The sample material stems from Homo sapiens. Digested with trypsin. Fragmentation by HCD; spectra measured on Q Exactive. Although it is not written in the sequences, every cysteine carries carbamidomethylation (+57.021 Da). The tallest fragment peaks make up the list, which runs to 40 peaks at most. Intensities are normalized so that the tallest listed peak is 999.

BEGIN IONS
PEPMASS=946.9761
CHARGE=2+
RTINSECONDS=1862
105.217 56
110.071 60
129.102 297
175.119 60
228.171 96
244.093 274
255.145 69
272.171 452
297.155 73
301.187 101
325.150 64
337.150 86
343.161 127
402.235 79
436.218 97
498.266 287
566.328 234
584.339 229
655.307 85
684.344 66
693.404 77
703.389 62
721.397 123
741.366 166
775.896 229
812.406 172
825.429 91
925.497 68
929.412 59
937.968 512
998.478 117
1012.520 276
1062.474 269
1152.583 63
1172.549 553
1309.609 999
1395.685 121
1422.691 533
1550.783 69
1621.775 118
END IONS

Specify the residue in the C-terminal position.
R, that is, arginine.

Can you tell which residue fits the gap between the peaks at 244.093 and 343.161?
That is a gap of 99.068, so it matches valine (V) (residue mass 99.068).

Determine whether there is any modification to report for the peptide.
None to report.

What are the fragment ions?
| m/z | ion |
|---|---|
| 175.119 | y1 |
| 272.171 | y2 |
| 498.266 | y4 |
| 684.344 | y5 |
| 741.366 | y6 |
| 812.406 | y7 |
| 1012.520 | y9 |
| 1172.549 | y10 |
| 1309.609 | y11 |
| 655.307 | y11²⁺ |
| 1422.691 | y12 |
| 1550.783 | y13 |
| 775.896 | y13²⁺ |
| 825.429 | y14²⁺ |
| 244.093 | b2 |
| 343.161 | b3 |
| 584.339 | b5 |
| 721.397 | b6 |
| 1152.583 | b10 |
| 1395.685 | b12 |
| 1621.775 | b14 |
| 255.145 | y2-NH3 |
| 325.150 | b3-H2O |
| 566.328 | b5-H2O |
| 703.389 | b6-H2O |
| 693.404 | a6 |
| 937.968 | precursor-H2O²⁺ |
| 228.171 | internal-VK |
| 110.071 | imm H |

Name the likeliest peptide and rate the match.
ENVKLHCSIAGWPEPR (high, 99%)

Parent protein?
Myomesin-1 (MYOM1, P52179), residues 292 to 307.